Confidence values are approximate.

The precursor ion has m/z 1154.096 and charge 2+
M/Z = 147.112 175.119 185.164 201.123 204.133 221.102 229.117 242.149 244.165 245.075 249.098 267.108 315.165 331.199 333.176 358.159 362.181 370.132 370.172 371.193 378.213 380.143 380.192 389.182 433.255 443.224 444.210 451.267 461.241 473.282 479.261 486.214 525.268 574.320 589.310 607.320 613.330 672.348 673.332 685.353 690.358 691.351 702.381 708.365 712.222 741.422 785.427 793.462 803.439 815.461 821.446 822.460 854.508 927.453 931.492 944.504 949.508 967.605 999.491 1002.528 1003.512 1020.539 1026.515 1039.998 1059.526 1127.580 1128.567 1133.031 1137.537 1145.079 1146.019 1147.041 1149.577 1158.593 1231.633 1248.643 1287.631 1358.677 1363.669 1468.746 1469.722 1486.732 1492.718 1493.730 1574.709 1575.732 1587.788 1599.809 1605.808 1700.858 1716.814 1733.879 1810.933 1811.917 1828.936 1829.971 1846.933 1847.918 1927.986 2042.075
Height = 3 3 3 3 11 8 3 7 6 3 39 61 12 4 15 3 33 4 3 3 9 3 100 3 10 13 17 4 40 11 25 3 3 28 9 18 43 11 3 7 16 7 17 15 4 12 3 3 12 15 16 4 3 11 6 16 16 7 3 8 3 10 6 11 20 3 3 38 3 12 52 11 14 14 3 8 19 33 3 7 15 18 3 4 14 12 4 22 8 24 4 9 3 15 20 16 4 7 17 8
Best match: EHLVQTLQAEVDELQIQEGK (confidence 0.99)
Modified residues: none
Theoretical neutral mass: 2306.1754 Da
Explained intensity: 72%
Bond coverage: 18 of 19
Source protein: Golgin A3 (Golga3, D3ZLD5)
Observed mass: 2306.177 Da
Residues the ladder does not order: E1-H2
Peak assignments: y1 = 147.112, internal EV-28 = 201.123, y2 = 204.133, internal EV = 229.117, internal LQ = 242.149, internal DE = 245.075, b2-18 = 249.098, b2 = 267.108, y3-18 = 315.165, y3 = 333.176, internal DEL = 358.159, b3-18 = 362.181, internal ELQ = 371.193, b3 = 380.192, y4-18 = 443.224, y4-17 = 444.210, a4 = 451.267, y4 = 461.241, b4 = 479.261, y5 = 574.320, b5-18 = 589.310, b5 = 607.320, b12-18^2 = 673.332, y6-17 = 685.353, b6-18 = 690.358, b6-17 = 691.351, y6 = 702.381, b6 = 708.365, b7-18 = 803.439, y7 = 815.461, b7 = 821.446, b8-18 = 931.492, y8 = 944.504, b8 = 949.508, b9-18 = 1002.528, b9-17 = 1003.512, b9 = 1020.539, y9 = 1059.526, precursor-18^2 = 1145.079, b10 = 1149.577, y10 = 1158.593, b11-17 = 1231.633, b11 = 1248.643, y11 = 1287.631, y12 = 1358.677, b12 = 1363.669, y13-18 = 1468.746, y13-17 = 1469.722, y13 = 1486.732, b13 = 1492.718, b13+i = 1493.730, b14-18 = 1587.788, y14 = 1599.809, b14 = 1605.808, y15 = 1700.858, b15-17 = 1716.814, b15 = 1733.879, y16-18 = 1810.933, y16-17 = 1811.917, y16 = 1828.936, b16 = 1846.933, y17 = 1927.986

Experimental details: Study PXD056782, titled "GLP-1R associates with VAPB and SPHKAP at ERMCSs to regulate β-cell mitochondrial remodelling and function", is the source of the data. Sample origin: Rattus norvegicus. Enzyme used for proteolysis: trypsin. The instrument in this experiment was Q Exactive; ions were fragmented by HCD.